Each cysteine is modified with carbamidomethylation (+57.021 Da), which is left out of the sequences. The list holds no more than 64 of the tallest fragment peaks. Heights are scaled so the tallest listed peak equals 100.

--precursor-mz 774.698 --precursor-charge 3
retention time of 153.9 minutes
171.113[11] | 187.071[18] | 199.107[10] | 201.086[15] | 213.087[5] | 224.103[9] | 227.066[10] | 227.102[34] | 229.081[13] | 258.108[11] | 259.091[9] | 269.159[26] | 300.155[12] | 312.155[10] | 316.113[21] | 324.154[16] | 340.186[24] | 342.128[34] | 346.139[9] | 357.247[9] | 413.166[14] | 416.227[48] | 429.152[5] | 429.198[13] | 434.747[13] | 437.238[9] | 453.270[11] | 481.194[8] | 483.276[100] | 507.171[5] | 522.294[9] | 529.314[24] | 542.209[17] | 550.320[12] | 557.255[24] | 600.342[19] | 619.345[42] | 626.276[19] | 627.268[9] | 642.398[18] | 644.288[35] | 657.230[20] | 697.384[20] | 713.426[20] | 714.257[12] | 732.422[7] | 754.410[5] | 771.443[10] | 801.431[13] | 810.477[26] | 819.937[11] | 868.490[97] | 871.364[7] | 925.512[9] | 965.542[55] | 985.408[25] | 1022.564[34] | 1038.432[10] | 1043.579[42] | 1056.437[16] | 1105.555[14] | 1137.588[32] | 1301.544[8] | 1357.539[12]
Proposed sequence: IGEEQSPEDAEDGPPELLFIH (very high)
Modified residues: none; Elemental formula: C102H152N24O38; Matched intensity: 76%; Bond coverage: 16 of 20; Protein match: Histone-binding protein RBBP4 (RBBP4, Q09028); Protein positions: 350-370; Measured neutral mass: 2321.072 Da; Residues the ladder does not order: I1-G2, P7-D9, I20-H21
Interpreted peaks:
269.159,y2
416.227,y3
529.314,y4
642.398,y5
771.443,y6
868.490,y7
434.747,y7^2
965.542,y8
483.276,y8^2
1022.564,y9
1137.588,y10
171.113,b2
300.155,b3
429.198,b4
557.255,b5
644.288,b6
985.408,b9
1056.437,b10
1357.539,b13
626.276,b6-18
627.268,b6-17
1038.432,b10-18
187.071,GE internal
199.107,PE-28 internal
201.086,AE internal
227.102,PE internal
258.108,EQ internal
259.091,EE internal
316.113,GEE internal
324.154,PPE internal
340.186,PEL internal
342.128,PED internal
413.166,PEDA internal
437.238,PPEL internal
453.270,PELL internal
542.209,PEDAE internal
550.320,PPELL internal
600.342,PELLF internal
657.230,PEDAED internal
713.426,PELLFI internal

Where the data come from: Derived from Homo sapiens. Conditions of this sample: strain: K562; treatment: none (nuclear proteome); extract: nuclear extract, FASP digest; method: label-free, SAX fractionation; fraction: SAX pH 3. The method of fragmentation was HCD.